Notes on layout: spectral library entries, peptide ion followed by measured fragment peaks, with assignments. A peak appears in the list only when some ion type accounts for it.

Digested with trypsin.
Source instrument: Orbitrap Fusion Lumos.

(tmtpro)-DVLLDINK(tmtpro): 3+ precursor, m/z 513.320
- Mz:201.123 | RelativeIntensity:14.4 | assignment:internal LD-CO
- Mz:227.176 | RelativeIntensity:1.6 | assignment:internal LL
- Mz:229.118 | RelativeIntensity:9.9 | assignment:internal LD
- Mz:283.186 | RelativeIntensity:1.4 | assignment:y2^2
- Mz:305.214 | RelativeIntensity:11.7 | assignment:whole tag
- Mz:342.202 | RelativeIntensity:3.2 | assignment:internal LLD
- Mz:420.242 | RelativeIntensity:36.3 | assignment:b1
- Mz:451.320 | RelativeIntensity:32.0 | assignment:y1
- Mz:491.316 | RelativeIntensity:8.9 | assignment:a2
- Mz:519.310 | RelativeIntensity:70.6 | assignment:b2
- Mz:547.351 | RelativeIntensity:2.0 | assignment:y2-H2O
- Mz:548.337 | RelativeIntensity:13.0 | assignment:y2-NH3
- Mz:565.363 | RelativeIntensity:79.1 | assignment:y2
- Mz:604.398 | RelativeIntensity:7.9 | assignment:a3
- Mz:632.394 | RelativeIntensity:100.0 | assignment:b3
- Mz:661.420 | RelativeIntensity:1.2 | assignment:y3-NH3
- Mz:678.446 | RelativeIntensity:10.2 | assignment:y3
- Mz:745.476 | RelativeIntensity:10.0 | assignment:b4
- Mz:775.465 | RelativeIntensity:1.5 | assignment:y4-H2O
- Mz:776.449 | RelativeIntensity:2.7 | assignment:y4-NH3
- Mz:793.471 | RelativeIntensity:13.9 | assignment:y4
- Mz:860.504 | RelativeIntensity:67.8 | assignment:b5
- Mz:906.562 | RelativeIntensity:1.4 | assignment:y5
Probability correct: 99%

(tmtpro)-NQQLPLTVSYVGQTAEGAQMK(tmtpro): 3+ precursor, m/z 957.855
- Mz:136.075 | RelativeIntensity:5.6 | assignment:Imm-Y
- Mz:211.144 | RelativeIntensity:2.7 | assignment:internal LP
- Mz:251.102 | RelativeIntensity:2.3 | assignment:internal SY
- Mz:269.124 | RelativeIntensity:1.7 | assignment:internal GQT-H2O
- Mz:287.135 | RelativeIntensity:2.4 | assignment:internal GQT
- Mz:294.181 | RelativeIntensity:16.7 | assignment:internal PLT-H2O
- Mz:305.214 | RelativeIntensity:2.4 | assignment:whole tag
- Mz:312.191 | RelativeIntensity:6.8 | assignment:internal PLT
- Mz:350.170 | RelativeIntensity:1.9 | assignment:internal VSY
- Mz:419.257 | RelativeIntensity:3.6 | assignment:b1
- Mz:451.320 | RelativeIntensity:28.6 | assignment:y1
- Mz:498.292 | RelativeIntensity:2.6 | assignment:internal PLTVS
- Mz:547.315 | RelativeIntensity:5.7 | assignment:b2
- Mz:582.360 | RelativeIntensity:25.0 | assignment:y2
- Mz:647.378 | RelativeIntensity:2.5 | assignment:a3
- Mz:675.374 | RelativeIntensity:28.6 | assignment:b3
- Mz:692.407 | RelativeIntensity:2.1 | assignment:y3-H2O
- Mz:693.394 | RelativeIntensity:6.2 | assignment:y3-NH3
- Mz:710.418 | RelativeIntensity:16.3 | assignment:y3
- Mz:760.468 | RelativeIntensity:6.2 | assignment:a4
- Mz:771.432 | RelativeIntensity:2.7 | assignment:b4-NH3
- Mz:781.455 | RelativeIntensity:8.8 | assignment:y4
- Mz:788.458 | RelativeIntensity:100.0 | assignment:b4
- Mz:821.453 | RelativeIntensity:1.4 | assignment:y5-NH3
- Mz:838.477 | RelativeIntensity:25.9 | assignment:y5
- Mz:885.507 | RelativeIntensity:1.5 | assignment:b5
- Mz:949.511 | RelativeIntensity:2.8 | assignment:y6-H2O
- Mz:967.519 | RelativeIntensity:13.2 | assignment:y6
- Mz:998.594 | RelativeIntensity:13.5 | assignment:b6
- Mz:1038.557 | RelativeIntensity:11.8 | assignment:y7
- Mz:1081.632 | RelativeIntensity:5.8 | assignment:b7-H2O
- Mz:1099.642 | RelativeIntensity:7.3 | assignment:b7
- Mz:1122.587 | RelativeIntensity:1.1 | assignment:y8-NH3
- Mz:1139.603 | RelativeIntensity:6.6 | assignment:y8
- Mz:1180.699 | RelativeIntensity:4.3 | assignment:b8-H2O
- Mz:1198.710 | RelativeIntensity:7.3 | assignment:b8
- Mz:1250.646 | RelativeIntensity:1.1 | assignment:y9-NH3
- Mz:1267.736 | RelativeIntensity:7.3 | assignment:b9-H2O
- Mz:1285.743 | RelativeIntensity:5.0 | assignment:b9
- Mz:1306.676 | RelativeIntensity:1.8 | assignment:y10-H2O
- Mz:1307.664 | RelativeIntensity:1.7 | assignment:y10-NH3
- Mz:1324.684 | RelativeIntensity:10.4 | assignment:y10
- Mz:1423.752 | RelativeIntensity:1.7 | assignment:y11
- Mz:1424.754 | RelativeIntensity:2.2 | assignment:y11 13C
- Mz:1430.797 | RelativeIntensity:2.8 | assignment:b10-H2O
- Mz:1431.800 | RelativeIntensity:2.9 | assignment:b10-H2O 13C
- Mz:1448.807 | RelativeIntensity:2.1 | assignment:b10
- Mz:1449.809 | RelativeIntensity:2.4 | assignment:b10 13C
- Mz:1547.877 | RelativeIntensity:4.3 | assignment:b11
- Mz:1604.890 | RelativeIntensity:1.4 | assignment:b12
Probability correct: 99%